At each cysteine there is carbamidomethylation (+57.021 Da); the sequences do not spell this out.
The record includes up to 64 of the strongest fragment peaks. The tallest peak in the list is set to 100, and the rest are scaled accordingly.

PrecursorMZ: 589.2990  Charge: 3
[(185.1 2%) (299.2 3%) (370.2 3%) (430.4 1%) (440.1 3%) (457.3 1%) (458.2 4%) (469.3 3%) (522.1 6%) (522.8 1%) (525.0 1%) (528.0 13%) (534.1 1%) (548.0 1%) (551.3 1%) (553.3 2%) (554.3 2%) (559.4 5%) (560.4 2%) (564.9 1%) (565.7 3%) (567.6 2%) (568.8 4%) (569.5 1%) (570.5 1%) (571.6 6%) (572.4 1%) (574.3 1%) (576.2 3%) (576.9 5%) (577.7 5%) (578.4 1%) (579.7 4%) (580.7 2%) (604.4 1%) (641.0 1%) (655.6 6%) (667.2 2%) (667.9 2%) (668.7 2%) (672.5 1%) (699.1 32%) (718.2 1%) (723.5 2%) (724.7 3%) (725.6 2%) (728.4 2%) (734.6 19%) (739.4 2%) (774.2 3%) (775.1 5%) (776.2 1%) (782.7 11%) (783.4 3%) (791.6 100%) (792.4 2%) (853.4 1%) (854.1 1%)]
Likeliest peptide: AINASENEHQIEVVGR - almost certain, 99%
Formula: C73H120N24O27 | Calculated monoisotopic mass: 1764.8755 Da | Mass error: -0.2 ppm | Matched intensity: 65% | Bond coverage: 5 of 15 | From protein: Ketol-acid reductoisomerase (NADP(+)) (ilvC, P37253) | Organism: Bacillus subtilis | Cleavage: one end was not made by the enzyme | Order not shown by the fragments: A1-I2, S5-E8, H9-I11, E12-R16
Peak identities:
791.6  y14^2
699.1  y12^2
734.6  y13^2
528.0  y14^3
782.7  y14-H2O^2 or y14-NH3^2
559.4  y5
440.1  b5-NH3
299.2  b3
469.3  y8^2
370.2  b4
185.1  b2
560.4  y5 13C

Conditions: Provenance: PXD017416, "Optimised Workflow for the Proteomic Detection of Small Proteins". The sample was taken from Bacillus subtilis subsp. subtilis str. 168. Experimental condition: strain: 168 trp+; material: cells (intracellular proteins); extract: Arg-C digest; method: LTQ Orbitrap Elite, CID. The peptide ions were fragmented by CID. Expect fragment mass errors of up to 0.5 m/z.